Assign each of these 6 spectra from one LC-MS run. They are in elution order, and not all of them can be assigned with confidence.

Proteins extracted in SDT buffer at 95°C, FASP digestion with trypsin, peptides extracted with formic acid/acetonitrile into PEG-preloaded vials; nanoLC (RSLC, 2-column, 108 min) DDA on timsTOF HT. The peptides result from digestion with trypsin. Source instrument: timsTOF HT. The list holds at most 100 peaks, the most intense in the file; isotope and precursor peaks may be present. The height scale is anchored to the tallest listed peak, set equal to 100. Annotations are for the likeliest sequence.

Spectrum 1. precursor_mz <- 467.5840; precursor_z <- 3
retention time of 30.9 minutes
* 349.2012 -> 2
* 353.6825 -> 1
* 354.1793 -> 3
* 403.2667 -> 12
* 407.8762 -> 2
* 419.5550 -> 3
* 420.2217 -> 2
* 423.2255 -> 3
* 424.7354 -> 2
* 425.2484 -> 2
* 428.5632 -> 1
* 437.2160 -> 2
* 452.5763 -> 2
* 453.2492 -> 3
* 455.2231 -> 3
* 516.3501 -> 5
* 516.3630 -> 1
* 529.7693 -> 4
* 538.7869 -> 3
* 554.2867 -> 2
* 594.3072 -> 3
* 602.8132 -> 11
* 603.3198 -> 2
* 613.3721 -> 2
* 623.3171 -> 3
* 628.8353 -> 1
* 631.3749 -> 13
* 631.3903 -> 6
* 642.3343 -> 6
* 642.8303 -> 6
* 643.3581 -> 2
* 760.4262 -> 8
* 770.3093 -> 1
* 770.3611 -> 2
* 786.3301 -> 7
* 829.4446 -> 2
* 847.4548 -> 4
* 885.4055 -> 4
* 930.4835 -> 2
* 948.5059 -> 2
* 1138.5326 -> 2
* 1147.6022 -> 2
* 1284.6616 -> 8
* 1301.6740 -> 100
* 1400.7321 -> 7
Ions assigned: 354.18 -> int PGAQ | 403.27 -> y3 | 453.25 -> b5 | 455.22 -> int PGAQT | 516.35 -> y4 | 529.77 -> y9-H2O++ | 538.79 -> y9++ | 554.29 -> b6 | 594.31 -> y11-NH3++ | 602.81 -> y11++ | 603.32 -> y11++ isotope | 613.37 -> y5-H2O | 623.32 -> b7-H2O | 631.37 -> y5 | 642.33 -> y12-H2O++ | 642.83 -> y12-NH3++ | 760.43 -> y6 | 770.36 -> b8 | 829.44 -> y7-H2O | 847.45 -> y7 | 885.41 -> b9 | 930.48 -> y8-H2O | 948.51 -> y8 | 1147.60 -> y10 | 1284.66 -> y12-NH3 | 1301.67 -> y12
Putative peptide: VPGAQTSEDLAK[+57.0215]K (confidence 65%); or VPGAQTSEDLAKK[+57.0215] (confidence 5%)
The site of the modification is ambiguous.

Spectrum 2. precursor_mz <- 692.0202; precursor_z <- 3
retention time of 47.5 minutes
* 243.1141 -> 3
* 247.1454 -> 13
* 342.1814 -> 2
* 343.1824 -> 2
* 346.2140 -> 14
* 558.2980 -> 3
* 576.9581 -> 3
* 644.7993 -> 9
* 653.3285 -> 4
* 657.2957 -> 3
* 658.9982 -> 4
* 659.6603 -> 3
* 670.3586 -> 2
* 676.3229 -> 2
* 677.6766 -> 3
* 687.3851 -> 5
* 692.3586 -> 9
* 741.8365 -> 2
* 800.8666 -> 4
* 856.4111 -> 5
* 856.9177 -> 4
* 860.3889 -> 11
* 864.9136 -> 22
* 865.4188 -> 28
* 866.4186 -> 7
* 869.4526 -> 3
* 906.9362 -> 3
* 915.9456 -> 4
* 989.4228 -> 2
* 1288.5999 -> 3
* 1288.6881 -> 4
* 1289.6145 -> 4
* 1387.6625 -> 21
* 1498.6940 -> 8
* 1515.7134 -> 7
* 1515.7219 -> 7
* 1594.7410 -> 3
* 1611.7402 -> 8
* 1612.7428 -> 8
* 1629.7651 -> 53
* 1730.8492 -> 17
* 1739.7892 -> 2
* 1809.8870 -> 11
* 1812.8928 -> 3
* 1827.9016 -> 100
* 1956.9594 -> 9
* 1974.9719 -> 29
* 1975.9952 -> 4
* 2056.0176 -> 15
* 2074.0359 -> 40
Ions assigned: 247.15 -> b2 | 346.21 -> b3 | 644.80 -> y10++ | 657.30 -> y5-H2O | 659.00 -> y16+++ | 670.36 -> b6-NH3 | 687.39 -> b6 | 856.41 -> y14-NH3++ | 856.92 -> y14-NH3++ isotope | 860.39 -> y7 | 864.91 -> y14++ | 865.42 -> y14++ isotope | 989.42 -> y8 | 1288.60 -> y10 | 1289.61 -> y10 isotope | 1387.66 -> y11 | 1498.69 -> y12-NH3 | 1515.72 -> y12 | 1611.74 -> y13-H2O | 1612.74 -> y13-H2O isotope | 1629.77 -> y13 | 1809.89 -> y15-H2O | 1827.90 -> y15 | 1956.96 -> y16-H2O | 1974.97 -> y16 | 2074.04 -> p
Putative peptide: VFVVNQVNK[+57.0215]EGQFDEHK (confidence 70%)

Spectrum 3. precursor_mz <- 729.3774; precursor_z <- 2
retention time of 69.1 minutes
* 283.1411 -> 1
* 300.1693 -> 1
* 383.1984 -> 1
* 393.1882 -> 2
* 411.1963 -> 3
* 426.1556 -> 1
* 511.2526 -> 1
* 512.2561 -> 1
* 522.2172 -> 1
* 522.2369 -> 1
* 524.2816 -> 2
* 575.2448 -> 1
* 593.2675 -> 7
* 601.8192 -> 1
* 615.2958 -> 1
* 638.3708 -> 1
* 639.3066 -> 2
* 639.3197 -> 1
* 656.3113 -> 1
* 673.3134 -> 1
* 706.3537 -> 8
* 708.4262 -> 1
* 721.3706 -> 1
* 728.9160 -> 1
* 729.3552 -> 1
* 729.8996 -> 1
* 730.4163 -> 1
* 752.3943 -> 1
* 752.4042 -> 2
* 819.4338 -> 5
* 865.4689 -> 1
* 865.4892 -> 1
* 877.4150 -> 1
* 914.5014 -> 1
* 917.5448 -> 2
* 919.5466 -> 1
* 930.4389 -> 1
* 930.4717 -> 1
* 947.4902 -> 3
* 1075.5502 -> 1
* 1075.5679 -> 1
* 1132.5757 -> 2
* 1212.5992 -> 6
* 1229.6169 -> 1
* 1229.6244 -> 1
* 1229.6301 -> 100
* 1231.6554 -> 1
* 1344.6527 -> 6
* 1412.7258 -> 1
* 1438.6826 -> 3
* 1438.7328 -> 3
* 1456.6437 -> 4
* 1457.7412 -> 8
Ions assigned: 283.14 -> int PGQ | 383.20 -> b4 | 393.19 -> y2 | 411.20 -> int PGQQ | 511.25 -> b5 | 522.24 -> y3 | 524.28 -> int PGQQI | 593.27 -> y4 | 639.31 -> b6 | 706.35 -> y5 | 752.39 -> b7 | 819.43 -> y6 | 865.49 -> b8 | 930.47 -> y7-NH3 | 947.49 -> y7 | 1075.55 -> y8 | 1132.58 -> y9 | 1212.60 -> y10-NH3 | 1229.63 -> y10 | 1344.65 -> y11 | 1457.74 -> p
Putative peptide: IDPGQQIIAEW[+31.9898]R (confidence 90%)

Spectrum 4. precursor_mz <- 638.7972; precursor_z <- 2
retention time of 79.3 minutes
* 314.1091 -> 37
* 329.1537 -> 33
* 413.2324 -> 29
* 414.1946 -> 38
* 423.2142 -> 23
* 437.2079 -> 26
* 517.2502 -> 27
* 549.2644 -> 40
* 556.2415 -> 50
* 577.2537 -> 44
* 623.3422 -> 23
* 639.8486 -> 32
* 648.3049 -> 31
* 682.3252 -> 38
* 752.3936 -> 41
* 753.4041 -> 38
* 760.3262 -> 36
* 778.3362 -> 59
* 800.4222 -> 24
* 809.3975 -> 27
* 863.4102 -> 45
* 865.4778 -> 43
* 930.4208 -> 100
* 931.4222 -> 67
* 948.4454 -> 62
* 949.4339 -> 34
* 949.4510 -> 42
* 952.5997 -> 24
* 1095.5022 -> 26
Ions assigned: 329.15 -> y2 | 414.19 -> b4 | 549.26 -> a5 | 577.25 -> b5 | 682.33 -> y7-H2O | 760.33 -> b8-H2O | 778.34 -> b8 | 863.41 -> y8 | 930.42 -> b10-H2O | 931.42 -> b10-H2O isotope | 948.45 -> b10 | 949.45 -> b10 isotope
Putative peptide: NADLYGGSIGYF (confidence 70%)

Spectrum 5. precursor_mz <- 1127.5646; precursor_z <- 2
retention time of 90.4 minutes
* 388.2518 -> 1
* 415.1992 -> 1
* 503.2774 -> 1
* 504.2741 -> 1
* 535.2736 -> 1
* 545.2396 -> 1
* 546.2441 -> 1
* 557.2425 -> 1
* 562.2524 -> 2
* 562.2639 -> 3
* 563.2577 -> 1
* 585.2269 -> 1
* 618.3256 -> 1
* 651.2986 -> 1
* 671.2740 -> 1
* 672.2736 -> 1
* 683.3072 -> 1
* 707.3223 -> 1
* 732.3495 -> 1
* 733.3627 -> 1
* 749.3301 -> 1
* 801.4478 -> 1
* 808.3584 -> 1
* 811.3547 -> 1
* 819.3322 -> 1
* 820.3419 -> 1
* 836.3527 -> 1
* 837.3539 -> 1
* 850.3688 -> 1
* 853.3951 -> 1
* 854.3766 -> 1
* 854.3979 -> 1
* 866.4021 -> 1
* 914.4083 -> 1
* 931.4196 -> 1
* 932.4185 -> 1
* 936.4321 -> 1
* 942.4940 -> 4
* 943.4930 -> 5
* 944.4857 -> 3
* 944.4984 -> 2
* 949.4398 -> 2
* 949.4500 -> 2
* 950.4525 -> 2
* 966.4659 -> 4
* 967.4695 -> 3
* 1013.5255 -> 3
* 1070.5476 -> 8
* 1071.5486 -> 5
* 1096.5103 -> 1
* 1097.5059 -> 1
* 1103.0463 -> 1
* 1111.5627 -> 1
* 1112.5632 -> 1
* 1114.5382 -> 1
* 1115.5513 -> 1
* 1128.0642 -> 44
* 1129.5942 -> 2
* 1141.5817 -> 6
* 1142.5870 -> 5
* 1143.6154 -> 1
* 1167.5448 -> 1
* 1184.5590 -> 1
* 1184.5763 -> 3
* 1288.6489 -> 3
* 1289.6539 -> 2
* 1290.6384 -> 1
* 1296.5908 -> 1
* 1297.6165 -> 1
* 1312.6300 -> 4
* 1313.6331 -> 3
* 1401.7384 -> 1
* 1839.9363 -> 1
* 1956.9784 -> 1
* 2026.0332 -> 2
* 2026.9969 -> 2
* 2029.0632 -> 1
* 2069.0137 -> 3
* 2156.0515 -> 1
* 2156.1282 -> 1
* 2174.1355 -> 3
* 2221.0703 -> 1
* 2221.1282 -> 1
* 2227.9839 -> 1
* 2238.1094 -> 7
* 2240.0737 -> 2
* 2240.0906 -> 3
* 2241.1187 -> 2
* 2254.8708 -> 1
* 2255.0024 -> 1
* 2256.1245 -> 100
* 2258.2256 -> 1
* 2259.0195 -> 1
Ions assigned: 388.25 -> y3 | 415.20 -> b4 | 503.28 -> y4 | 545.24 -> b5-NH3 | 562.26 -> b5 | 732.35 -> y6 | 836.35 -> b8-NH3 | 853.40 -> b8 | 854.40 -> b8 isotope | 942.49 -> y8 | 949.44 -> b9-NH3 | 966.47 -> b9 | 967.47 -> b9 isotope | 1013.53 -> y9 | 1070.55 -> y10 | 1071.55 -> y10 isotope | 1096.51 -> b10-NH3 | 1097.51 -> b10-NH3 isotope | 1141.58 -> y11 | 1142.59 -> y11 isotope | 1167.54 -> b11-NH3 | 1184.58 -> b11 | 1288.65 -> y12 | 1289.65 -> y12 isotope | 1312.63 -> b13 | 1313.63 -> b13 isotope | 1401.74 -> y13 | 1839.94 -> y17
Putative peptide: VSNNFGSFLFAGAPLDNDQIK (confidence 90%)

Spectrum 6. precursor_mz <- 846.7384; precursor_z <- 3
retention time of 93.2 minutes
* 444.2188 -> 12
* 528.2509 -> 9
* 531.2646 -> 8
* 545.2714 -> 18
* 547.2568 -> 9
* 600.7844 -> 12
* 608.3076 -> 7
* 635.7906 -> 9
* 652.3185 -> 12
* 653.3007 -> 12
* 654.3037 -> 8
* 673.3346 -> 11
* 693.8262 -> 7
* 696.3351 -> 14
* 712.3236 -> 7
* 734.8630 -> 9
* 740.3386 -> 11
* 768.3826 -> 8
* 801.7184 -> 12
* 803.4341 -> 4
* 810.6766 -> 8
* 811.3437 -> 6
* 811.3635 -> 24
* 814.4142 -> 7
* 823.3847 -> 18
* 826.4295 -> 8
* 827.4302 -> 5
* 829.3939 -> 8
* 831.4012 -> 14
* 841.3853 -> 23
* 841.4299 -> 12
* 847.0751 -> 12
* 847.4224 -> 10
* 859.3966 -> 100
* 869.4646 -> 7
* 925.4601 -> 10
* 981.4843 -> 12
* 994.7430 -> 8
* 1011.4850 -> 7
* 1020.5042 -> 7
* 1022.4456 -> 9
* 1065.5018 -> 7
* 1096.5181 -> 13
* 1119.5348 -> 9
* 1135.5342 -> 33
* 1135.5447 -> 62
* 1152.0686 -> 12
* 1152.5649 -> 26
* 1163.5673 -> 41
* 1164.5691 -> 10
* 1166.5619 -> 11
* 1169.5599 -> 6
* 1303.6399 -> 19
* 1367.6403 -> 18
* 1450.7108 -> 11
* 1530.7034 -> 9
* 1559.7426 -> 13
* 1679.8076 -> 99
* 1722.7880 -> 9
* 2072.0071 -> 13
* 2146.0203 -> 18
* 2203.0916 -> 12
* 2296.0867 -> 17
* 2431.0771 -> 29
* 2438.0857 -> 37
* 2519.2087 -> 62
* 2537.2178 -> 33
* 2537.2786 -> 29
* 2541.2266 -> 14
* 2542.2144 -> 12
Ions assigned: 545.27 -> int PAFQT | 653.30 -> int PPSQGW | 654.30 -> int PPSQGW isotope | 696.34 -> b6 | 811.36 -> b7 | 841.39 -> y8-H2O | 859.40 -> y8 | 1135.54 -> b10 | 1303.64 -> b12 | 1450.71 -> b13 | 1679.81 -> b15 | 2146.02 -> b20
Putative peptide: TYGFLNDPNLPAFQTPPSQGWST (confidence 90%)